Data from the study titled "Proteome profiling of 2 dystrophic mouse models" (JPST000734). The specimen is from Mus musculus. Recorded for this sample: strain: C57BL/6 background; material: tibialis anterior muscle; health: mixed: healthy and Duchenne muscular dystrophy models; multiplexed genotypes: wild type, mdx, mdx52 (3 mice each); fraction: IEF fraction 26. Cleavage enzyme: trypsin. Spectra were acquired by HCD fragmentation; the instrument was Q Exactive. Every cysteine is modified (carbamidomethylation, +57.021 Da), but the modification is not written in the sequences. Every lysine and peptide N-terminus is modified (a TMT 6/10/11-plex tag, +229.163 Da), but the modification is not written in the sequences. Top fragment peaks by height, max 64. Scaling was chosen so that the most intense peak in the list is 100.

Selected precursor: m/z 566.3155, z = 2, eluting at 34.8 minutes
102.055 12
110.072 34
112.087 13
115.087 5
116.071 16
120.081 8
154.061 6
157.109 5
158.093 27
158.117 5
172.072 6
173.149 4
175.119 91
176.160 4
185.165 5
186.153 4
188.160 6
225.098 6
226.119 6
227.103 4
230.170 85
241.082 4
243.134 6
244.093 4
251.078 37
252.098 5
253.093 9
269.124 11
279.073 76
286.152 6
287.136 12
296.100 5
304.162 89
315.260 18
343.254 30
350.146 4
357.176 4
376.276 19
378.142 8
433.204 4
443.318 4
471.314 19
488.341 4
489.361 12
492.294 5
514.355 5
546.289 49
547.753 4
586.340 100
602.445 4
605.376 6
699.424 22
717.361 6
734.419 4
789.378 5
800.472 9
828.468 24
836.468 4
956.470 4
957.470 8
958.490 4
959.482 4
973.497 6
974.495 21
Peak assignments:
* 102.055 = immonium E
* 112.087 = immonium R-NH3
* 157.109 = y1-H2O
* 158.093 = y1-NH3
* 175.119 = y1
* 230.170 = cleaved tag
* 243.134 = internal LE
* 244.093 = internal QD
* 286.152 = y2-H2O
* 287.136 = y2-NH3
* 304.162 = y2
* 315.260 = a1
* 343.254 = b1
* 357.176 = internal QDL
* 433.204 = y3
* 443.318 = a2
* 471.314 = b2
* 546.289 = y4
* 586.340 = b3
* 699.424 = b4
* 789.378 = y6
* 800.472 = a5
* 828.468 = b5
ID: LQDLEER (confidence 99%)
Mods: only the fixed ones
Share of listed intensity explained: 62%
Backbone bonds with an ion: 6 of 6
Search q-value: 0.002
Precursor neutral mass: 1130.616 Da
Residues whose order the peaks leave open: none